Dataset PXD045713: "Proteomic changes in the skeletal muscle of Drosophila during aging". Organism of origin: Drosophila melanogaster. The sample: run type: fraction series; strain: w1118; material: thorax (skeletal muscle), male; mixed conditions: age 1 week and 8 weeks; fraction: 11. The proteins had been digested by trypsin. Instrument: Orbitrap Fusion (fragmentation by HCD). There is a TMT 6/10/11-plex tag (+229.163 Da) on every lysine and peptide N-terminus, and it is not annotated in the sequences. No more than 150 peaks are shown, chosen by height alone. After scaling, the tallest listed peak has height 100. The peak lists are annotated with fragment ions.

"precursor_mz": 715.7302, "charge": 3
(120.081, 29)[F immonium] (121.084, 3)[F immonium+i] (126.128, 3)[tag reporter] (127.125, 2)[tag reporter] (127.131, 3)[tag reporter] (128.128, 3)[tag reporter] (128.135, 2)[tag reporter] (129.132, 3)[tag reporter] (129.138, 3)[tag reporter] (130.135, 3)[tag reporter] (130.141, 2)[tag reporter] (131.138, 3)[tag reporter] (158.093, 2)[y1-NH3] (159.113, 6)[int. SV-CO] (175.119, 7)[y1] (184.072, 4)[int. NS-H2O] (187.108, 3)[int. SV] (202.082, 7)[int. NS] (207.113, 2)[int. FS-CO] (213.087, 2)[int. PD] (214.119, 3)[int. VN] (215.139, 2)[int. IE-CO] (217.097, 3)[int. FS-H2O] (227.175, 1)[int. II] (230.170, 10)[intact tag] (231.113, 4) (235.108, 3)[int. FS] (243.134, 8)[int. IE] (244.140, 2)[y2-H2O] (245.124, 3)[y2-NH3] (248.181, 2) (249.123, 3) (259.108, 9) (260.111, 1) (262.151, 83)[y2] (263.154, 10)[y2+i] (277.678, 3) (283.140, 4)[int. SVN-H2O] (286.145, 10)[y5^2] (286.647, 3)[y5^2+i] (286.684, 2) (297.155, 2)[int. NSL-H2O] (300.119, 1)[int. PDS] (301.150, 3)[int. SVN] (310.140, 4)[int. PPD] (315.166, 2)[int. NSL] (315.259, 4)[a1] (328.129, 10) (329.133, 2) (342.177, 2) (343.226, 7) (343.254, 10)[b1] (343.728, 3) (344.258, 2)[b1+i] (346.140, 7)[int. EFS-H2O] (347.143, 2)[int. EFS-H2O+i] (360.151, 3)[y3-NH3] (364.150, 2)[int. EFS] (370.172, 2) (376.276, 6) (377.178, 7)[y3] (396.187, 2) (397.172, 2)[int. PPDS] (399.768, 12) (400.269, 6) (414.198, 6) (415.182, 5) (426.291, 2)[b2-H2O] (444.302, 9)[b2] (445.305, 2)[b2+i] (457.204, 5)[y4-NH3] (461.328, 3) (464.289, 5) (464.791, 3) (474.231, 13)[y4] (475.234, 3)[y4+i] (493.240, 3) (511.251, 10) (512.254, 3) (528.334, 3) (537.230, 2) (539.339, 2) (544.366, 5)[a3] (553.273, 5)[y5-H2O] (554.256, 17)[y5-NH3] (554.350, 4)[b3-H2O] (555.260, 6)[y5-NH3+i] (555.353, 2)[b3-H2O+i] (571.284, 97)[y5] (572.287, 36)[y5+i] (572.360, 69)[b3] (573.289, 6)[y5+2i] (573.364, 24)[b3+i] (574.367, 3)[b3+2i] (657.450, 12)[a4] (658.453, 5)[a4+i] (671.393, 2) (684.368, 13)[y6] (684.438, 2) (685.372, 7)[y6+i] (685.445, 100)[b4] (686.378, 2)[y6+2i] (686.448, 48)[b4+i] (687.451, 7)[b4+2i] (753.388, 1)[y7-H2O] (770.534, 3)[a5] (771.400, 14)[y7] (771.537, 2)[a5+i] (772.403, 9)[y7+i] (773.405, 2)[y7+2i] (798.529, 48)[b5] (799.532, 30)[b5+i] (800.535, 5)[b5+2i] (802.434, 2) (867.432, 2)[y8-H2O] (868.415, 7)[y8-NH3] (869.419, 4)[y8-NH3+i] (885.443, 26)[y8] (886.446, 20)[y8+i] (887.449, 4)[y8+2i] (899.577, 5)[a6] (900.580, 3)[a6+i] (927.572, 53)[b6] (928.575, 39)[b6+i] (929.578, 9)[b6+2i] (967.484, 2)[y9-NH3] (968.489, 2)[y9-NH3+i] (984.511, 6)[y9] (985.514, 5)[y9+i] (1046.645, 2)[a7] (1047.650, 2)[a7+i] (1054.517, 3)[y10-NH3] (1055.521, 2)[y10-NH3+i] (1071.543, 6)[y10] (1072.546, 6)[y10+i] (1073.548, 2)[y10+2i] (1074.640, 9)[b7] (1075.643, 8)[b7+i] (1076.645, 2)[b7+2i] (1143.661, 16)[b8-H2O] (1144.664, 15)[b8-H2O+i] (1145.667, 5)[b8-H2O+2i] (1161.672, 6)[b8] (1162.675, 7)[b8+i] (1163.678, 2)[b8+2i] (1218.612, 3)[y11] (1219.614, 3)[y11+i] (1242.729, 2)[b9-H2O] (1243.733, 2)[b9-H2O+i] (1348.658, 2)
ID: ITQIIEFSVNSLPPDSR
How sure: confident, 99%
Modifications: only the fixed ones | Elemental formula: C93[13C]4H158N23[15N]O30 | Calculated monoisotopic mass: 2144.1680 Da | Precursor mass error: +0.3 ppm | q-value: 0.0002 | From protein: GEO08076p1 (Dmel\CG7781, Q9VLP2) | Location: 66-82 | Species: Drosophila melanogaster | Precursor neutral mass: 2144.169 Da | Residues whose order the peaks leave open: none